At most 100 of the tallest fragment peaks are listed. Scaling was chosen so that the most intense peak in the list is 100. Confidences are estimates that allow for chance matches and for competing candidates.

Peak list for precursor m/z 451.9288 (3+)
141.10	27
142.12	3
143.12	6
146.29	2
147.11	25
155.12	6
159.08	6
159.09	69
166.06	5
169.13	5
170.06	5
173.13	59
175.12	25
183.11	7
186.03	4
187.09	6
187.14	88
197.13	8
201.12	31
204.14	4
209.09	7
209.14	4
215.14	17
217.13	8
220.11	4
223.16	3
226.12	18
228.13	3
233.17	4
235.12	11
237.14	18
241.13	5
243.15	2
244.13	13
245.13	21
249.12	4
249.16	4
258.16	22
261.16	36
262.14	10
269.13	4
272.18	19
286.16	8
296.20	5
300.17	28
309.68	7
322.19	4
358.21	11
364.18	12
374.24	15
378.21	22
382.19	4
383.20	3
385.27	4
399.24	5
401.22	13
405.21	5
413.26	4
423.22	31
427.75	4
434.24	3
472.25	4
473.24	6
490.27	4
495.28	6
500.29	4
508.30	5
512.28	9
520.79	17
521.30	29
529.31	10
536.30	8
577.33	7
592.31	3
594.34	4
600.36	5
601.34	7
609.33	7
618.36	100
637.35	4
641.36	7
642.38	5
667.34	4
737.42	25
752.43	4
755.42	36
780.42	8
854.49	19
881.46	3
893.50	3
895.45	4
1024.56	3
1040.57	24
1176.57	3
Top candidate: VTIWVHPFINK
Probability: 0.99
Modified residues: none
Elemental formula: C67H100N16O14
Calculated mass: 1352.7605 Da
Mass error: +3.0 ppm
Order not fixed by the main ion series: V1-T2, P7-F8
Identified fragments: y1 147.11 | y2 261.16 | y3 374.24 | y5 618.36 | y5++ 309.68 | y6 755.42 | y6++ 378.21 | y7 854.49 | y7++ 427.75 | y8 1040.57 | y8++ 520.79 | y9++ 577.33 | b2 201.12 | b4 500.29 | y2-H2O 243.15 | y2-NH3 244.13 | y5-NH3 601.34 | y8-NH3++ 512.28 | b2-H2O 183.11 | b3-H2O 296.20 | a2 173.13 | int TI-CO 187.14 | int TI-H2O 197.13 | int VH-CO 209.14 | int TI 215.14 | int PF-CO 217.13 | int IN 228.13 | int HP 235.12 | int VH 237.14 | int PF 245.13 | int WV-CO 258.16 | int IW-CO 272.18 | int WV 286.16 | int IW 300.17 | int PFI 358.21 | int HPF 382.19 | int TIW 401.22 | int WVH 423.22 | int HPFI 495.28 | int IWVH 536.30 | imm(W) 159.09

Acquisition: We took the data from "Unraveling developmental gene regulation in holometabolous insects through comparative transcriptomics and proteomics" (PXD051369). The sample was sourced from Bombyx mori. Sample conditions: material: whole animal; time: pupa, day 3 post-pupation; stage: pupa. The sample was digested using trypsin. The peptide ions were fragmented by HCD; the mass spectrometer was Orbitrap Exploris 480.